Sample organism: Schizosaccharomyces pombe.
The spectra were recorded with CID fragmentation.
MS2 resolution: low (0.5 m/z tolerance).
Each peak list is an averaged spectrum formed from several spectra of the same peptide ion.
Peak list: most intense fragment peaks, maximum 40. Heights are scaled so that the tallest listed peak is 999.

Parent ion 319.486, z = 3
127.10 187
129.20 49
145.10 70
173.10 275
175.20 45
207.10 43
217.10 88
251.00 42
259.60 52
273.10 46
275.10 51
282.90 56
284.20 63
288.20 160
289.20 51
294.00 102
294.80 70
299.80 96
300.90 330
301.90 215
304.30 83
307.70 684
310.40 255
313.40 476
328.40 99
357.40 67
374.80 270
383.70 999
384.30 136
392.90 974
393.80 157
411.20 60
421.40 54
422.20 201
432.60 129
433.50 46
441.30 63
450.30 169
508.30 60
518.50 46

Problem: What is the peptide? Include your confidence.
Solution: GDEHTEIR [very strong]

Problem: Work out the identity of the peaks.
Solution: 175.20: y1, 288.20: y2, 259.60: y4^2, 328.40: y5^2, 392.90: y6^2, 450.30: y7^2, 300.90: y7^3, 173.10: b2, 313.40: parent-H2O^3

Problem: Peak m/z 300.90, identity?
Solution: The ion at m/z 300.90 is y7^3, corresponding to the last 7 residues (DEHTEIR), charge 3+.

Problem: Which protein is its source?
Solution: Transport protein particle subunit bet3 (bet3, Q9P6P5), residues 160 to 167.

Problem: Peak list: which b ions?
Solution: b2.